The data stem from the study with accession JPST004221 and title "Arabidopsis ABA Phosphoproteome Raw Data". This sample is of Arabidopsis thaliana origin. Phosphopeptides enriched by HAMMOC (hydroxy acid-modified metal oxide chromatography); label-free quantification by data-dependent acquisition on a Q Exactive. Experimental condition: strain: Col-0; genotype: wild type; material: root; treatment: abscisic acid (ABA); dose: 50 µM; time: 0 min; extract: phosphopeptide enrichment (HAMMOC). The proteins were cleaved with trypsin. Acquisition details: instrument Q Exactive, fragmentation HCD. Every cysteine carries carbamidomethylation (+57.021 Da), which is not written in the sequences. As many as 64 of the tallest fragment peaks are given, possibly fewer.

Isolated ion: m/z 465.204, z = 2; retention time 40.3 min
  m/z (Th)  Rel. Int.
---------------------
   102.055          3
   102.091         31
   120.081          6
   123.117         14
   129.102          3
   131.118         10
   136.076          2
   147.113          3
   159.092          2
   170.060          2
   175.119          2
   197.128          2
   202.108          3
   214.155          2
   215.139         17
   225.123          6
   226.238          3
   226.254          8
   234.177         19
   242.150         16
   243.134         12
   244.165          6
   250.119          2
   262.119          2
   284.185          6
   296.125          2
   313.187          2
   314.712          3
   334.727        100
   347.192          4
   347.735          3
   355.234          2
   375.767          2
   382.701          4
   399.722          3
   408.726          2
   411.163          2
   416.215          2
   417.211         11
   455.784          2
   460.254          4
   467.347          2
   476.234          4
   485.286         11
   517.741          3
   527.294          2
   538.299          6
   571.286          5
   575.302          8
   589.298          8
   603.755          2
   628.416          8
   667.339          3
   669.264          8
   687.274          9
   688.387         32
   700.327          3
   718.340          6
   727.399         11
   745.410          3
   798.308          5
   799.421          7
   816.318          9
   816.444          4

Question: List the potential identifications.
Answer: {"LEEFS(+79.97)PK": 0.99}

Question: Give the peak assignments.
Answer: 215.139 = a2, 243.134 = b2, 687.274 = y5, 816.318 = y6, 589.298 = y5-H3PO4, 669.264 = y5-H2O, 244.165 = y2, 718.340 = y6-H3PO4, 120.081 = imm(F), 225.123 = b2-H2O, 798.308 = y6-H2O, 460.254 = y4-H3PO4, 129.102 = y1-H2O, 102.055 = imm(E), 147.113 = y1, 416.215 = precursor-H3PO4 2+, 313.187 = y3-H3PO4, 411.163 = y3

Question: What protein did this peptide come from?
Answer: HEAT repeat-containing protein (ESP4, Q9M033), residues 627 to 633.

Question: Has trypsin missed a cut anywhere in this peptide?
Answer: No, none.

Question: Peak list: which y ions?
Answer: y1, y2, y3, y5 and y6.